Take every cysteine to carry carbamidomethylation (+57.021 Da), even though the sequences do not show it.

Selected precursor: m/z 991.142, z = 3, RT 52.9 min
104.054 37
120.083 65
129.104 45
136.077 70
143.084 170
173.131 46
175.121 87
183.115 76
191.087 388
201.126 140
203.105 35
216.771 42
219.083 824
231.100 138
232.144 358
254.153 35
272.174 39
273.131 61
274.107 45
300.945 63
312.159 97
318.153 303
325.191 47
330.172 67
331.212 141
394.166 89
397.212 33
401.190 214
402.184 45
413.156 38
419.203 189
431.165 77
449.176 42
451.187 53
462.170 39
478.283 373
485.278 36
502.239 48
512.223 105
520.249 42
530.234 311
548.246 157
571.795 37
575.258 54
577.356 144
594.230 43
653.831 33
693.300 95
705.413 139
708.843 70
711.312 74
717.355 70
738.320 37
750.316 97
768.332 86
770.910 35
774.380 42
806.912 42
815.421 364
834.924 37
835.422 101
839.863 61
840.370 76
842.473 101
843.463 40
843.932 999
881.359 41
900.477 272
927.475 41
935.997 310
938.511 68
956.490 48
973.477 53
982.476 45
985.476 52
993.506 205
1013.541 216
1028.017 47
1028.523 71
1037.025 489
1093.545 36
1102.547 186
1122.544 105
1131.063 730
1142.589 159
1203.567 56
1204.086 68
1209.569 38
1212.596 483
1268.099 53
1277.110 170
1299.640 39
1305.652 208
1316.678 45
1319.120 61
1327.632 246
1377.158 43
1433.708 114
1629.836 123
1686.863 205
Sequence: SMVTEYGMSDALGPVQYEGNHQVFVGR
Probability correct: 0.99
PTMs: none
Chemical formula: C129H195N35O42S2
Calculated mass: 2970.3640 Da
Bonds covered: 23 of 26
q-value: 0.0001
Source protein: ATP-dependent zinc metalloprotease FtsH (ftsH, A0AAW9K6C1)
Species: Carnobacterium maltaromaticum
Measured neutral mass: 2970.404 Da
Stretches of unproven order: S1-M2, P14-V15, G19-N20
Assignments:
m/z 104.054: imm(M)
m/z 120.083: imm(F)
m/z 136.077: imm(Y)
m/z 173.131: internal VT-CO
m/z 175.121: y1
m/z 183.115: internal VT-H2O
m/z 191.087: a2
m/z 201.126: internal VT
m/z 203.105: internal TE-CO
m/z 219.083: b2
m/z 231.100: internal TE
m/z 232.144: y2
m/z 254.153: internal GPV
m/z 274.107: internal SDA
m/z 312.159: internal VTE-H2O
m/z 318.153: b3
m/z 325.191: internal PVQ
m/z 330.172: internal VTE
m/z 331.212: y3
m/z 394.166: internal TEY
m/z 401.190: b4-H2O
m/z 419.203: b4
m/z 451.187: internal TEYG
m/z 478.283: y4
m/z 520.249: a5
m/z 530.234: b5-H2O
m/z 548.246: b5
m/z 571.795: y10 2+
m/z 577.356: y5
m/z 693.300: b6-H2O
m/z 705.413: y6
m/z 708.843: y12-NH3 2+
m/z 711.312: b6
m/z 717.355: y12 2+
m/z 750.316: b7-H2O
m/z 768.332: b7
m/z 806.912: y14-NH3 2+
m/z 815.421: y14 2+
m/z 834.924: y15-H2O 2+
m/z 835.422: y15-NH3 2+
m/z 842.473: y7
m/z 843.932: y15 2+
m/z 881.359: b8-H2O
m/z 900.477: y16 2+
m/z 927.475: y17-NH3 2+
m/z 935.997: y17 2+
m/z 985.476: p-NH3 3+
m/z 993.506: y18 2+
m/z 1013.541: y9
m/z 1028.017: y19-H2O 2+
m/z 1028.523: y19-NH3 2+
m/z 1037.025: y19 2+
m/z 1093.545: y20-H2O 2+
m/z 1102.547: y20 2+
m/z 1122.544: y21-NH3 2+
m/z 1131.063: y21 2+
m/z 1142.589: y10
m/z 1204.086: y22-NH3 2+
m/z 1212.596: y22 2+
m/z 1268.099: y23-H2O 2+
m/z 1277.110: y23 2+
m/z 1305.652: y11
m/z 1319.120: y24-NH3 2+
m/z 1327.632: y24 2+
m/z 1377.158: y25 2+
m/z 1433.708: y12
m/z 1629.836: y14
m/z 1686.863: y15

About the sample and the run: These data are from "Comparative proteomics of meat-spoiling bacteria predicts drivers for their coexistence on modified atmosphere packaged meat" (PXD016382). Conditions of this sample: material: bacterial cells; medium: meat simulation medium; time: exponential growth phase. The digestion used trypsin. Mass spectrometer Q Exactive HF-X, fragmentation HCD.